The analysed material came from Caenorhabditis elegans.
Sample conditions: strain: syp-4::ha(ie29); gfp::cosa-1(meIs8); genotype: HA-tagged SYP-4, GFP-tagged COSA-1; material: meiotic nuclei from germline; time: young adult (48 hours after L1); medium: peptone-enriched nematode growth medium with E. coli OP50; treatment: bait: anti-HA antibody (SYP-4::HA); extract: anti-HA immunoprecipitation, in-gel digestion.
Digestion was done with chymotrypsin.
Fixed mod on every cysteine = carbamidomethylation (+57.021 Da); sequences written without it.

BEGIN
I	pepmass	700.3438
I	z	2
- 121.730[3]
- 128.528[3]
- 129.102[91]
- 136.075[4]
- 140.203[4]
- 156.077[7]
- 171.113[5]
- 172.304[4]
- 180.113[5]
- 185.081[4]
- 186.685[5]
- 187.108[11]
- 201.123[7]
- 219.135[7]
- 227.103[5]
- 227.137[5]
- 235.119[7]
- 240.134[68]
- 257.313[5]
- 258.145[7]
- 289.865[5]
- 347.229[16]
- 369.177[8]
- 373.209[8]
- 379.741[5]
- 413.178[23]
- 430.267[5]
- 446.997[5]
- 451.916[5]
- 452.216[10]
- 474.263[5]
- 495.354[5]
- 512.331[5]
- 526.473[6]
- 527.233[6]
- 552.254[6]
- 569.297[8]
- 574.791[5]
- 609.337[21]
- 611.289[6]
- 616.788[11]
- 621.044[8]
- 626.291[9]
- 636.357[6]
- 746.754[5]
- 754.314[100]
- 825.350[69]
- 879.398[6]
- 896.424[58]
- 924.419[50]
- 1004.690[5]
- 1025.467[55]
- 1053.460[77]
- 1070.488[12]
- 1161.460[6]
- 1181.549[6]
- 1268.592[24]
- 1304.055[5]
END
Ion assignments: 171.113 = internal AV, 201.123 = y2-H2O, 219.135 = y2, 240.134 = internal EK-H2O, 258.145 = internal EK, 347.229 = y3, 413.178 = b7^2+, 527.233 = b9^2+, 552.254 = b4, 626.291 = b11-NH3^2+, 754.314 = b6, 825.350 = b7, 896.424 = a8, 924.419 = b8, 1025.467 = a9, 1053.460 = b9, 1181.549 = b10, 1268.592 = b11
What it could be: {"RHEESDAVEKSL": "near certain"}
Modified residues: none
Precursor error: -0.6 ppm
Cleavages seen: 7 of 11
From protein: Probable GMP synthase [glutamine-hydrolyzing] (gmps-1, Q09580)
Neutral mass: 1398.673 Da
Termini: one end was not made by the enzyme
Order not fixed by the main ion series: R1-E4, S5-D6